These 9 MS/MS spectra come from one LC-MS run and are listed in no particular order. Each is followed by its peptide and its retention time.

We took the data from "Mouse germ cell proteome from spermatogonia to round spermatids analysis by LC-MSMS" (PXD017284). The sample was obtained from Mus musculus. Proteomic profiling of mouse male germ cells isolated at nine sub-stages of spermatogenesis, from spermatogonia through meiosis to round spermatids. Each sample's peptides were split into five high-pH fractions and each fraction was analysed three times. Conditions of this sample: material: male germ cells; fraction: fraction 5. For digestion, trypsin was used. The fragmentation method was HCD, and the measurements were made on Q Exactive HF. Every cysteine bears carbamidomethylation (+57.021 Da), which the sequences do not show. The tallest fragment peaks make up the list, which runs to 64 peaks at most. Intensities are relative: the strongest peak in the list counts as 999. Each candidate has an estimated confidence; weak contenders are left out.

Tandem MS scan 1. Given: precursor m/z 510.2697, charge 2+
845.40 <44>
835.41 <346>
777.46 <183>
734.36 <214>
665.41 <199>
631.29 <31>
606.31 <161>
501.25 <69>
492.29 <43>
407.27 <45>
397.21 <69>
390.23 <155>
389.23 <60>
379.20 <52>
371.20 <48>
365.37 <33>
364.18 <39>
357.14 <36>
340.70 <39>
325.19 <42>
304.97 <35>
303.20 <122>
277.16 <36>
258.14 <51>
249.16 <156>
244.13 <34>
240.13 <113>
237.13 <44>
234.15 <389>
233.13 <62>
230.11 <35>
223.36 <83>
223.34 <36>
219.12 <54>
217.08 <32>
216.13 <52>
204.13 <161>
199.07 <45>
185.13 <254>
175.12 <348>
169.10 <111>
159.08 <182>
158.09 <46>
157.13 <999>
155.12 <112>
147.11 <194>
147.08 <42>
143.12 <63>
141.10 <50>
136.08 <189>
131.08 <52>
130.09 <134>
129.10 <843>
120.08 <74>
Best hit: AITGASESVGK
Posterior probability: 99%
Peaks accounted for:
- y1-H2O, 129.10
- y1-NH3, 130.09
- y1, 147.11
- a2, 157.13
- b2, 185.13
- y2, 204.13
- int TGA, 230.11
- int SVG, 244.13
- y3, 303.20
- b4-H2O, 325.19
- y4, 390.23
- y6, 606.31
- y8, 734.36
- y9, 835.41
Eluted at 19.5 min

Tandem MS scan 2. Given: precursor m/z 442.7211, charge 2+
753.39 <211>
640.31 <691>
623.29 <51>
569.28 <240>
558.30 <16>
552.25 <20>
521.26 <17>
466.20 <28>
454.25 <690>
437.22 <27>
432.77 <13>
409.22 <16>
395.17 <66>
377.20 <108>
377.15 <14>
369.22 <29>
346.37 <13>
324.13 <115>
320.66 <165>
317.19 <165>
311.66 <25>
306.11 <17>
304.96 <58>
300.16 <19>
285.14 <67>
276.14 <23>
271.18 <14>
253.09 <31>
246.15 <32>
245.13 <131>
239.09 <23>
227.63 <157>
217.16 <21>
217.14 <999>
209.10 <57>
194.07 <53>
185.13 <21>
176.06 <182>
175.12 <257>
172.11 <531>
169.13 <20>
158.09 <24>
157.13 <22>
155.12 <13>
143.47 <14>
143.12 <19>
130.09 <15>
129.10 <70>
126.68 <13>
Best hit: MLADHAAR
Posterior probability: 99%
Peaks accounted for:
- int LA-CO, 157.13
- y1-NH3, 158.09
- y1, 175.12
- int LA, 185.13
- int HA, 209.10
- a2, 217.14
- y4++, 227.63
- b2, 245.13
- y2, 246.15
- int DH, 253.09
- y5-H2O++, 276.14
- y5++, 285.14
- y6-H2O++, 311.66
- y3, 317.19
- y6++, 320.66
- int ADH, 324.13
- y7++, 377.20
- int ADHA, 395.17
- y4-NH3, 437.22
- y4, 454.25
- y5-NH3, 552.25
- y5, 569.28
- y6-NH3, 623.29
- y6, 640.31
- y7, 753.39
Eluted at 14.6 min

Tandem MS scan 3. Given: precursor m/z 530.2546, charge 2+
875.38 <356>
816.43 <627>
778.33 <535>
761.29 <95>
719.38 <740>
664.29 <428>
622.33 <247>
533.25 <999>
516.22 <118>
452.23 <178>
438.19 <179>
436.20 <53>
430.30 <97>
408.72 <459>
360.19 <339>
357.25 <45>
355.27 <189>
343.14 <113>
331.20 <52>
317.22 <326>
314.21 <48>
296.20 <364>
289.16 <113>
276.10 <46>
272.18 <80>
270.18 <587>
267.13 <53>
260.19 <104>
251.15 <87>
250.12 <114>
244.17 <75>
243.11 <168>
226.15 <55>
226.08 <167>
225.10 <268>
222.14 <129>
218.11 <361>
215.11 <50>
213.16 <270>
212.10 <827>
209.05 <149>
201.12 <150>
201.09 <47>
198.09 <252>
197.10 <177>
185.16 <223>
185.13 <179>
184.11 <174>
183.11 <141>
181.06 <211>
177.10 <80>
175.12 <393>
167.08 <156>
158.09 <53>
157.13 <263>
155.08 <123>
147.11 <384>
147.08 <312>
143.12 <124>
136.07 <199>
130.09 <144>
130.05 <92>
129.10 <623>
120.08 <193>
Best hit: IAPNMPCTR
Posterior probability: 99%
Peaks accounted for:
- a2, 157.13
- y1-NH3, 158.09
- y1, 175.12
- b2, 185.13
- y4++, 267.13
- int PNM, 343.14
- y3, 436.20
- y7++, 438.19
- y4-NH3, 516.22
- y4, 533.25
- y5, 664.29
- y6, 778.33
- y7, 875.38
Eluted at 27.2 min

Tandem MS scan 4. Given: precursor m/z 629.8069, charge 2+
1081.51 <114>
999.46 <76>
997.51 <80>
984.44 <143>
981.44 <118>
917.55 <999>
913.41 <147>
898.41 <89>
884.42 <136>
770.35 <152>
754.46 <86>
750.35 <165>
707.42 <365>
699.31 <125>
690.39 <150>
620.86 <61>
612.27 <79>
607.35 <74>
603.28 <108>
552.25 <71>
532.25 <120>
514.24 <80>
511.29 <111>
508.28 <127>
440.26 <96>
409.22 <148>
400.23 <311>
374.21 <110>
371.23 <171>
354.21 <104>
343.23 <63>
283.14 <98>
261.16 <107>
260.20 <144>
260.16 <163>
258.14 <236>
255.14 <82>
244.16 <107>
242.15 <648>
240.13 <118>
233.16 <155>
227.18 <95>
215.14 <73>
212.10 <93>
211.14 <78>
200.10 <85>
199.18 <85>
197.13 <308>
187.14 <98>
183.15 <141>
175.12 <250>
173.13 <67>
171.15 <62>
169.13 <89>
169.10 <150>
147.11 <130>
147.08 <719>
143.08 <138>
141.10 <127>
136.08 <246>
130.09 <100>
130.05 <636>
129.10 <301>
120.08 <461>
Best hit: KYEMFAQTLQ
Posterior probability: 98%
Peaks accounted for:
- immonium F, 120.08
- y1-NH3, 130.05
- immonium Y, 136.08
- y1, 147.08
- y2-H2O, 242.15
- y2, 260.16
- b4, 552.25
- b5, 699.31
- b6, 770.35
- b7, 898.41
- b8-H2O, 981.44
- b8, 999.46
Eluted at 55.3 min

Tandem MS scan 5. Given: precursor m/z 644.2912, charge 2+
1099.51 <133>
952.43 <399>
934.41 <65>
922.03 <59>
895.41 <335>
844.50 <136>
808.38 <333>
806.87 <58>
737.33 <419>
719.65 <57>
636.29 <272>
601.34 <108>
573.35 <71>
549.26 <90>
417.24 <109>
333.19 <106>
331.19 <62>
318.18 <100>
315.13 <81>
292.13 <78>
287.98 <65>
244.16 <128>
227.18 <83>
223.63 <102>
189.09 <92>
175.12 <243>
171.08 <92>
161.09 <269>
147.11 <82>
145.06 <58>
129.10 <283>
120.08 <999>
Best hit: TSFGSATSSEGTR
Posterior probability: 99%
Peaks accounted for:
- immonium F, 120.08
- int GS, 145.06
- a2, 161.09
- b2-H2O, 171.08
- y1, 175.12
- b2, 189.09
- int SFG, 292.13
- y3, 333.19
- y5, 549.26
- y6, 636.29
- y7, 737.33
- y8, 808.38
- y9, 895.41
- y10-H2O, 934.41
- y10, 952.43
- y11, 1099.51
Eluted at 21.4 min

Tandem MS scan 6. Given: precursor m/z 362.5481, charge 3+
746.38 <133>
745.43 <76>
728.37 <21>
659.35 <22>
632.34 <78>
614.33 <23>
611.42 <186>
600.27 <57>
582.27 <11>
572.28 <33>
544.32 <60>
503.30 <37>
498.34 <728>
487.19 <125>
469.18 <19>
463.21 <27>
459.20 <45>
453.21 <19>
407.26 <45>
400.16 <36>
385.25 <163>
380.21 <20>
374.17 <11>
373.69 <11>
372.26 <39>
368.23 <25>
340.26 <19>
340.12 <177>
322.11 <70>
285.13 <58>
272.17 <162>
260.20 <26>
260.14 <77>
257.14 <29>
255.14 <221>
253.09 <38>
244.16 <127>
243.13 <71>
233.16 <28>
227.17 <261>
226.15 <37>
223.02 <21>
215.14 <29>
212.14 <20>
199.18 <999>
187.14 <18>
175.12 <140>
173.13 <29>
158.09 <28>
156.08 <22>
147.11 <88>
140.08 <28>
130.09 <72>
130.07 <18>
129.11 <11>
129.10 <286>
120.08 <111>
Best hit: LIISDHFLK
Posterior probability: 99%
Peaks accounted for:
- immonium F, 120.08
- y1-H2O, 129.10
- y1-NH3, 130.09
- y1, 147.11
- a2, 199.18
- b2, 227.17
- y2, 260.20
- int SDH-H2O, 322.11
- int SDH, 340.12
- b3, 340.26
- y6++, 373.69
- int DHF, 400.16
- y3, 407.26
- int ISDH, 453.21
- int SDHF, 487.19
- y4, 544.32
- y5, 659.35
- y6-H2O, 728.37
- y6, 746.38
Eluted at 56.1 min

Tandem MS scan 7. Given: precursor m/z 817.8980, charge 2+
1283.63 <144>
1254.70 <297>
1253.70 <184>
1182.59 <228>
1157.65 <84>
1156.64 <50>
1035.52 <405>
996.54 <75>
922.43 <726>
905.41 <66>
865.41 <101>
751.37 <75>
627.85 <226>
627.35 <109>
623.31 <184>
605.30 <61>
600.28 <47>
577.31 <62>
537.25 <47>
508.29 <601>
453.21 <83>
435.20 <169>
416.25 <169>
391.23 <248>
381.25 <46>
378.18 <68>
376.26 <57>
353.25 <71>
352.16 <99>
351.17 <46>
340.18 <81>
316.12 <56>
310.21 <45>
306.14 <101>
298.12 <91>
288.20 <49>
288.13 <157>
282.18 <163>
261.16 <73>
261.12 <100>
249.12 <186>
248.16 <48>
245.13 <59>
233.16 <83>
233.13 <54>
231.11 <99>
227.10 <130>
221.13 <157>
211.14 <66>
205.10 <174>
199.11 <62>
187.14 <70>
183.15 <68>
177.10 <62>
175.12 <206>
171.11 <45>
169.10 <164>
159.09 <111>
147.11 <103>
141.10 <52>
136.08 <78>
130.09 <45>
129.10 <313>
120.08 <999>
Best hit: FGFTFLGNQN(+0.98)GYIR
Posterior probability: 99%
Peaks accounted for:
- immonium F, 120.08
- immonium Y, 136.08
- int LG, 171.11
- y1, 175.12
- a2, 177.10
- b2, 205.10
- int FT-CO, 221.13
- int FT-H2O, 231.11
- int FL-CO, 233.16
- int FT, 249.12
- int FL, 261.16
- int GFT-H2O, 288.13
- y2, 288.20
- int GFT, 306.14
- b3, 352.16
- b4-H2O, 435.20
- b4, 453.21
- y4, 508.29
- b5, 600.28
- y5, 623.31
- y6, 751.37
- y7, 865.41
- y8-NH3, 905.41
- y8, 922.43
- y9, 1035.52
- y10, 1182.59
- y11, 1283.63
Eluted at 79.9 min

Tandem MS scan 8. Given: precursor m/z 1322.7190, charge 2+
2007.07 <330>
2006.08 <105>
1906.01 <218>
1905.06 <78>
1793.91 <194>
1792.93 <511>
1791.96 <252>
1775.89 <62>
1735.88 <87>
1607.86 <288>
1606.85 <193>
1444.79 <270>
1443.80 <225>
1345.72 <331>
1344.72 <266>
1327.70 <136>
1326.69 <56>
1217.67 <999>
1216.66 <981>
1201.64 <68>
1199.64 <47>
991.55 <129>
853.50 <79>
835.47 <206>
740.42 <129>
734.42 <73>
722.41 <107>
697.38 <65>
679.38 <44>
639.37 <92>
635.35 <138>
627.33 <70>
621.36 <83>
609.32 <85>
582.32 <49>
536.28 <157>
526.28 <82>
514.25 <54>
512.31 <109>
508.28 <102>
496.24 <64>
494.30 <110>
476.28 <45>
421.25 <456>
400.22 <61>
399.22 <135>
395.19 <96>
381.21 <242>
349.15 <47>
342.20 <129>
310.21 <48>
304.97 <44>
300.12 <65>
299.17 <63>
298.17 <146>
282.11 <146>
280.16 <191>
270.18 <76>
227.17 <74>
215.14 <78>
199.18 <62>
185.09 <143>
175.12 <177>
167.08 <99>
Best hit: LLDPSITLGQYVQPQGVTVVDFVR
Posterior probability: 99%
Peaks accounted for:
- int PS-H2O, 167.08
- y1, 175.12
- int PS, 185.09
- a2, 199.18
- int IT, 215.14
- b2, 227.17
- int PSI-H2O, 280.16
- int DPS-H2O, 282.11
- int PSI, 298.17
- int DPS, 300.12
- b3, 342.20
- int GQY, 349.15
- int PSIT, 399.22
- int TLGQ, 400.22
- y3, 421.25
- b5-H2O, 508.28
- int PSITL, 512.31
- b5, 526.28
- y4, 536.28
- int PQGVTV, 582.32
- b6-H2O, 621.36
- y5, 635.35
- b6, 639.37
- y13++, 722.41
- y6, 734.42
- b7, 740.42
- y7, 835.47
- b8, 853.50
- y9, 991.55
- y11-NH3, 1199.64
- b11, 1201.64
- y11, 1216.66
- y11 isotope, 1217.67
- y12-NH3, 1327.70
- y12, 1344.72
- y12 isotope, 1345.72
- y13, 1443.80
- y13 isotope, 1444.79
- y14, 1606.85
- y14 isotope, 1607.86
- y16, 1791.96
- b17-NH3, 1792.93
- y18, 2006.08
Eluted at 83.0 min

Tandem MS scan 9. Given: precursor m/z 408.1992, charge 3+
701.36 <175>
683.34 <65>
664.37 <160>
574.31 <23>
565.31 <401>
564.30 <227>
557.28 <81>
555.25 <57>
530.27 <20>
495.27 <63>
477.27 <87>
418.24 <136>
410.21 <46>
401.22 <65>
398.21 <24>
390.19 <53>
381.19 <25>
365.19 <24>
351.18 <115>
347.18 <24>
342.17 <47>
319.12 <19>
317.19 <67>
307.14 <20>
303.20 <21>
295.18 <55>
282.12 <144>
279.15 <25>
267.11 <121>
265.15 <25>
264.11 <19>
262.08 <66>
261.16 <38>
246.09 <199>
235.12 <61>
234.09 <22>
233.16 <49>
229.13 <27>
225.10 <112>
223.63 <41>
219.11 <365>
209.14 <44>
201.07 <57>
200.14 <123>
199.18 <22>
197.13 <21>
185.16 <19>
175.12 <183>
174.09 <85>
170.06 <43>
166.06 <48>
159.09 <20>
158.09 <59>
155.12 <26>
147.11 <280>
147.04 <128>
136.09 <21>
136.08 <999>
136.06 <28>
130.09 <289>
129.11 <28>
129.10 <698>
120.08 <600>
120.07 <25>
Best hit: YMNIHSSSGVK
Posterior probability: 99%
Peaks accounted for:
- y1-H2O, 129.10
- y1-NH3, 130.09
- immonium Y, 136.08
- y1, 147.11
- a2, 267.11
- y3, 303.20
- int SSSG, 319.12
- y7-H2O++, 342.17
- y7++, 351.18
- y5, 477.27
- y10++, 530.27
- y6, 564.30
- y7, 701.36
Eluted at 22.0 min